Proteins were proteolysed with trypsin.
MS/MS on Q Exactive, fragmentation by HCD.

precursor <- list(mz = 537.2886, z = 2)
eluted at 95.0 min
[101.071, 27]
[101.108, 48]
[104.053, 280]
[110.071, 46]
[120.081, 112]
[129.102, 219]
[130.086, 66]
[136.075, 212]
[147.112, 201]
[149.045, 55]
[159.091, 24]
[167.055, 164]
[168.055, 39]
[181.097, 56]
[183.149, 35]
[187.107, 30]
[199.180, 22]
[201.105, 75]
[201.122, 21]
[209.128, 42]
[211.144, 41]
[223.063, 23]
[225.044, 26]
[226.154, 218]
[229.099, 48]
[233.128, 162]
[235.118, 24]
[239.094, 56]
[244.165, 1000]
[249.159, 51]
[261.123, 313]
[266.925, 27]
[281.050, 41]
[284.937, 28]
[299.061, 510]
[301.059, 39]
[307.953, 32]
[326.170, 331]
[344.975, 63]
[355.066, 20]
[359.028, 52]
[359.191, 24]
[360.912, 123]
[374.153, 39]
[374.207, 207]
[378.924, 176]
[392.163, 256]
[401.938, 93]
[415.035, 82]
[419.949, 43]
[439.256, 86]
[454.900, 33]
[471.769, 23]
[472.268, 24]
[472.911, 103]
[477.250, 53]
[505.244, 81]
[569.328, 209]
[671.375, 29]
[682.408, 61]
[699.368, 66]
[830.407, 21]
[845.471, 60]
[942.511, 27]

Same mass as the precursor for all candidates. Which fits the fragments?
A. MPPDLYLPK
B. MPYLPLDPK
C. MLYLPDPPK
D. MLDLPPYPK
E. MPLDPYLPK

B; MPYLPLDPK.

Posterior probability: 0.99
Matched peaks: 244.165 (y2) | 326.170 (int(PLD)) | 104.053 (M immonium) | 392.163 (b3) | 129.102 (y1-H2O) | 226.154 (y2-H2O) | 136.075 (Y immonium) | 569.328 (y5) | 374.207 (int(PYL)) | 147.112 (y1) | 439.256 (int(LPLD)) | 505.244 (b4) | 201.105 (a2) | 130.086 (y1-NH3) | 699.368 (int(PYLPLD)) | 682.408 (y6) | 845.471 (y7) | 477.250 (a4) | 229.099 (b2) | 101.108 (K immonium) | 374.153 (b3-H2O) | 942.511 (y8) | 359.191 (y3) | 472.268 (y4) | 471.769 (y8++) | 830.407 (b7)